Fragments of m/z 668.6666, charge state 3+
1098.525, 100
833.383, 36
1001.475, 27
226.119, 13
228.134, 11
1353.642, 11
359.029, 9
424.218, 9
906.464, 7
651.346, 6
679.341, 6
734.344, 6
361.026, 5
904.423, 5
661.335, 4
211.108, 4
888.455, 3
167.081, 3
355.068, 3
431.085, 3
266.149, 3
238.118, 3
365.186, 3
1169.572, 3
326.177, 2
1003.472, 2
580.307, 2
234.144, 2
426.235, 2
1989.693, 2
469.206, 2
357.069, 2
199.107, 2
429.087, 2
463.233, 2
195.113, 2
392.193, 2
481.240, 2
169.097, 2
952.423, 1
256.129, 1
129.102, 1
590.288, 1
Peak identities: 234.144 -> y2 +SK; 365.186 -> y3 +M; 833.383 -> y7; 904.423 -> y8 +A; 1001.475 -> y9 +P; 1098.525 -> y10 +P; 1169.572 -> y11 +A; 1353.642 -> y13 +PS; 228.134 -> b2 +VQ; 426.235 -> b4 +PT; 651.346 -> b6 +PQ; 906.464 -> b9 +PSA; 129.102 -> y1-H2O; 211.108 -> b2-NH3; 888.455 -> b9-H2O; 169.097 -> internal-AP; 195.113 -> internal-PP; 199.107 -> internal-PT; 226.119 -> internal-QP; 238.118 -> internal-PSA-H2O; 256.129 -> internal-PSA; 266.149 -> internal-APP; 424.218 -> internal-QPTP; 469.206 -> internal-PQQD; 481.240 -> internal-PQPSA
Proposed peptide: VQPTPQPSAPPAPQQDMSK
Confidence: 0.99
Elemental formula: C86H138N24O29S
Matched intensity: 82%
Bond coverage: 10 of 18
Precursor neutral mass: 2002.978 Da
Stretches of unproven order: V1-Q2, P3-T4, P5-Q6, P7-S8, P13-D16, S18-K19

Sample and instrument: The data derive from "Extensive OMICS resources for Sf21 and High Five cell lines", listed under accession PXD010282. Species in the dataset: Spodoptera frugiperda and Trichoplusia ni. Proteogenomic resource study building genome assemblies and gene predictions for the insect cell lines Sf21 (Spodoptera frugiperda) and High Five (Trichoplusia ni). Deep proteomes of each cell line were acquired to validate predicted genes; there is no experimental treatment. The sample: strain: High Five; material: cells; extract: tryptic peptides, high pH reversed-phase prefractionated; method: MaxQuant Andromeda peak list, HCD FTMS. Digested with trypsin. These are deconvoluted peaks, so an ion of higher charge, the precursor included, can appear at its 1+ m/z.